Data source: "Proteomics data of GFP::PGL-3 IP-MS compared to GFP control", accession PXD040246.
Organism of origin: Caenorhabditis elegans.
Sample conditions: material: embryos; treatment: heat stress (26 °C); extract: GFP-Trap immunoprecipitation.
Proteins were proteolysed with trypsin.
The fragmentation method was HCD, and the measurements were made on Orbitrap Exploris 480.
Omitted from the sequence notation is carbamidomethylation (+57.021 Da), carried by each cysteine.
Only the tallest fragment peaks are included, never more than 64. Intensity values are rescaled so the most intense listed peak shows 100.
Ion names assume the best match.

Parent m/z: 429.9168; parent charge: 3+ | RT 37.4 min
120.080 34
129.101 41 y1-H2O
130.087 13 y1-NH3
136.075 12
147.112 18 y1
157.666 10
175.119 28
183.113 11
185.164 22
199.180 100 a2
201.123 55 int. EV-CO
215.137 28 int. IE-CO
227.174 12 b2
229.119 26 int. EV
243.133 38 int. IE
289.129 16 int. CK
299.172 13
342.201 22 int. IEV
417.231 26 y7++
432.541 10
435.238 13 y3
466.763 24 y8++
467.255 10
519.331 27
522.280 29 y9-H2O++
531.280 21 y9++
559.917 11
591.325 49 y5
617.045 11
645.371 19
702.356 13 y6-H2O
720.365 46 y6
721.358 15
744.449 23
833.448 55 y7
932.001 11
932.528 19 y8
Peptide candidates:
* LIEVLEGVCKK (prob. 0.99)
Mods: only the fixed ones
Formula: C57H102N14O17S
Theoretical neutral mass: 1286.7268 Da
Error: +1.4 ppm
Cleavages seen: 7 of 10
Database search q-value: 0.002
From protein: Protein disulfide isomerase crld-1 (crld-1, Q19267)
Location: 71-81
Order taken from the database: G7-V8, C9-K10